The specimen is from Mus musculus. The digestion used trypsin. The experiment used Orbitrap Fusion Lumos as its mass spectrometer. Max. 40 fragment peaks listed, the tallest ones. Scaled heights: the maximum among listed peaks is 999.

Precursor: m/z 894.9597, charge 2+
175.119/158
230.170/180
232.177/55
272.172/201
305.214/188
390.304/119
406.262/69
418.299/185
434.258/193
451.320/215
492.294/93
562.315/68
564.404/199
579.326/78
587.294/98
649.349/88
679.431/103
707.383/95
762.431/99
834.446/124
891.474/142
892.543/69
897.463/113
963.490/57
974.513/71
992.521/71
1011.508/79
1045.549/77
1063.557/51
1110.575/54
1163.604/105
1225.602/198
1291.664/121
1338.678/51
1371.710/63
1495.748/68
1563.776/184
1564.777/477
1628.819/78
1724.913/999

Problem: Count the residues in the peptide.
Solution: The peptide has 13 residues.

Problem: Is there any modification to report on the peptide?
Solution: Yes, it carries a TMTpro tag on the N-terminus, deamidation on Q1 and oxidation on M8.

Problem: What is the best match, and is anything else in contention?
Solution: [TMTpro]-Q[Deamidated]QSLETAM[Oxidation]SFVAR
Probability correct: 99%

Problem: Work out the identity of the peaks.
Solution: 175.12 y1; 492.29 y4; 579.33 y5; 434.26 b1; 562.32 b2; 649.35 b3; 762.43 b4; 891.47 b5; 992.52 b6; 1063.56 b7; 834.45 y8-64; 963.49 y9-64; 1163.60 y11-64; 1291.66 y12-64; 974.51 b6-18; 1045.55 b7-18; 406.26 a1; 305.21 intact tag